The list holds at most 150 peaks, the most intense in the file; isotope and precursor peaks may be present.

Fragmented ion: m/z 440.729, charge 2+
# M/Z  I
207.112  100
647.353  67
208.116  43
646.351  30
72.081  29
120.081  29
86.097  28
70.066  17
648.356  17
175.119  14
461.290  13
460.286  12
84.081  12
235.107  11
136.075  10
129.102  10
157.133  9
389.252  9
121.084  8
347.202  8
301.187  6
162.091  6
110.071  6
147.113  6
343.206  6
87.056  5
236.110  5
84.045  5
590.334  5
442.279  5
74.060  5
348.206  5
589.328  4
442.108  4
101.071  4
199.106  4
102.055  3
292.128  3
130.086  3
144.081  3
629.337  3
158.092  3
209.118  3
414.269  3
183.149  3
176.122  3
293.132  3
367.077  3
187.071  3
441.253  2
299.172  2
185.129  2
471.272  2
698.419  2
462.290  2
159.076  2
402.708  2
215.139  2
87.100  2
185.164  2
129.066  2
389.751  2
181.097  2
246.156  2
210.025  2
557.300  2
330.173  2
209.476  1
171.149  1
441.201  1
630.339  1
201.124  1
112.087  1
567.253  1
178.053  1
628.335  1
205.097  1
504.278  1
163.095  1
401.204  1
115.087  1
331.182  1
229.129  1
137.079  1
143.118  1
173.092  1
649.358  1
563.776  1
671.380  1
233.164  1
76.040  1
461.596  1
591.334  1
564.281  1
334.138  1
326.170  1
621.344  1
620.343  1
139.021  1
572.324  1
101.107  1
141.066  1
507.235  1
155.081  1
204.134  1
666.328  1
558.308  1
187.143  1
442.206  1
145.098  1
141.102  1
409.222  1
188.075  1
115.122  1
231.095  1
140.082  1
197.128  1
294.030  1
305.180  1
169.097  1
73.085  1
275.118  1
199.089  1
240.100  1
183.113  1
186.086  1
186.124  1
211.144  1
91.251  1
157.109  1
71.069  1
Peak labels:
74.060 imm(T)
84.045 imm(E-H2O)
86.097 imm(L/I)
87.100 imm(L/I) 13C
102.055 imm(E)
112.087 imm(R-NH3)
120.081 imm(F)
121.084 imm(F) 13C
145.098 internal-TA-CO
155.081 internal-TA-H2O
157.109 y(1)-H2O
158.092 y(1)-NH3
159.076 internal-GE-CO
173.092 internal-TA
175.119 y(1)
176.122 y(1) 13C
187.071 internal-GE
187.143 internal-IT-CO
188.075 internal-GE 13C
197.128 internal-IT-H2O
205.097 internal-FG
207.112 a(2)
215.139 internal-IT
229.129 y(2)-NH3
235.107 b(2)
246.156 y(2)
292.128 b(3)
330.173 y(3)-NH3
334.138 internal-FGE
347.202 y(3)
401.204 internal-GEIT
442.279 y(4)-H2O
460.286 y(4)
589.328 y(5)
628.335 y(6)-H2O
646.351 y(6)
Peptide: SFGEITAR
P(correct): 0.99
Not ruled out: none in contention
Formula: C38H61N11O13
Bond coverage: 6 of 7
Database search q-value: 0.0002
Neutral mass: 879.443 Da

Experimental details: The specimen is from Amycolatopsis mediterranei S699. Sample details: material: cells. Cleaved with trypsin. The instrument in this experiment was Q Exactive.